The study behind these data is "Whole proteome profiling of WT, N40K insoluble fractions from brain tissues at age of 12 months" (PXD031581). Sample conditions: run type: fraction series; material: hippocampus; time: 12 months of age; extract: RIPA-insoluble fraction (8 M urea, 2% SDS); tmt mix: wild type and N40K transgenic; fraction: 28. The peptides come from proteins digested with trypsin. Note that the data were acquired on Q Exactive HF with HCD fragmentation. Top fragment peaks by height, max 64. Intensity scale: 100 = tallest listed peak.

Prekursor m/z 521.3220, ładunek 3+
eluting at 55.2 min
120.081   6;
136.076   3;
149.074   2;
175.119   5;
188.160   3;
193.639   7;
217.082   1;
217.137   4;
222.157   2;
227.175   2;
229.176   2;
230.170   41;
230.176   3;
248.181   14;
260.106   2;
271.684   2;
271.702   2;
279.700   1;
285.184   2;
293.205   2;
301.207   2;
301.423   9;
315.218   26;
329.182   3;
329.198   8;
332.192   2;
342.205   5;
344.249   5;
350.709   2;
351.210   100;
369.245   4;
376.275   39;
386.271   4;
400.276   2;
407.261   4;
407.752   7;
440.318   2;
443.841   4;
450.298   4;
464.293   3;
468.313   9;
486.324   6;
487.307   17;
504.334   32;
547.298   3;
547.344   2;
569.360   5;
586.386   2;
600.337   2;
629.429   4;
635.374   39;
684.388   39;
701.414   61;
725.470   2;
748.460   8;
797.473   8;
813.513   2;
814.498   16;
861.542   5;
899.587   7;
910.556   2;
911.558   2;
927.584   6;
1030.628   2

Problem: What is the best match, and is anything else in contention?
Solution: (+229.16)-RVTDIIMQK(+229.16)
Match confidence: confident
Lower-ranked matches: none

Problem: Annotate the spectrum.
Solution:
- 193.639: b1++
- 217.082: int(TD)
- 227.175: int(II)
- 230.170: cleaved tag
- 260.106: int(MQ)
- 285.184: b3-NH3++
- 342.205: b4-H2O++
- 351.210: b4++
- 376.275: y1
- 386.271: b1
- 407.752: b5++
- 464.293: b6++
- 468.313: b2-NH3
- 486.324: y2-H2O
- 487.307: y2-NH3
- 504.334: y2
- 569.360: b3-NH3
- 586.386: b3
- 635.374: y3
- 684.388: b4-NH3
- 701.414: b4
- 748.460: y4
- 797.473: b5-NH3
- 814.498: b5
- 861.542: y5
- 899.587: a6
- 910.556: b6-NH3
- 911.558: b6-NH3 isotope
- 927.584: b6

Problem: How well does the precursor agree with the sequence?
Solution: The m/z calculates to 521.3215, so the error is +0.9 ppm.

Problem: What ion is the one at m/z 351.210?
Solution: That's b4++ at m/z 351.210, in other words the first 4 residues (RVTD), charge 2+.